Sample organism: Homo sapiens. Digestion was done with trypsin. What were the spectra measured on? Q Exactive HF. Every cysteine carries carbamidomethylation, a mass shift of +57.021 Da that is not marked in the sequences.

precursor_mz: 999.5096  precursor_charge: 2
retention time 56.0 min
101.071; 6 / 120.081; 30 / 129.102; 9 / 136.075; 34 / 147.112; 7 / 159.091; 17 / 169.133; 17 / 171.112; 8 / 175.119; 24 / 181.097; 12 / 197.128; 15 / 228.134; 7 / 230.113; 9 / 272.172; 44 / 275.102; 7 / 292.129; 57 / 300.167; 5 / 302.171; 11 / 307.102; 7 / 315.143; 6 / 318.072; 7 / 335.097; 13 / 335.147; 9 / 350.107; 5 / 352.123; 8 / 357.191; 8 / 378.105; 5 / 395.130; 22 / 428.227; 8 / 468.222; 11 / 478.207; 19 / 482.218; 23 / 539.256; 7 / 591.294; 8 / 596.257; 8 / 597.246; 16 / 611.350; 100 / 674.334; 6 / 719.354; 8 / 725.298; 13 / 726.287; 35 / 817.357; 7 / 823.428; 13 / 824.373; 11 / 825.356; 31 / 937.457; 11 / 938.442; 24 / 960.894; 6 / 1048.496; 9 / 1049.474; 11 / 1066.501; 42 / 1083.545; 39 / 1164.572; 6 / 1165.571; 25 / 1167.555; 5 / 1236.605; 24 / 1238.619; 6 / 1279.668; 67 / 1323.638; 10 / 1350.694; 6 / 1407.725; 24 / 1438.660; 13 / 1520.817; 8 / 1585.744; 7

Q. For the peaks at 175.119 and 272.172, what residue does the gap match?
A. Spacing 97.053 -> proline (P), residue mass 97.053.

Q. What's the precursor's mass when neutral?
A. The value is 1997.005 Da, the product of (m/z − 1.00728) and 2.

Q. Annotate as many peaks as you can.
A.
101.071 immonium Q
136.075 immonium Y
159.091 immonium W
169.133 int. PV-28
171.112 int. LG
175.119 y1
197.128 int. PV
272.172 y2
275.102 b2-17
292.129 b2
315.143 int. QW
357.191 int. WLG
428.227 int. QWL
478.207 b3
591.294 b4
611.350 y5
719.354 b6
823.428 y7
1083.545 y9
1279.668 y11
1350.694 y12
1407.725 y13
1520.817 y14

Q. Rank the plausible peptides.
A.
* YQWLGAPVPYPDPLEPR (confidence 0.99)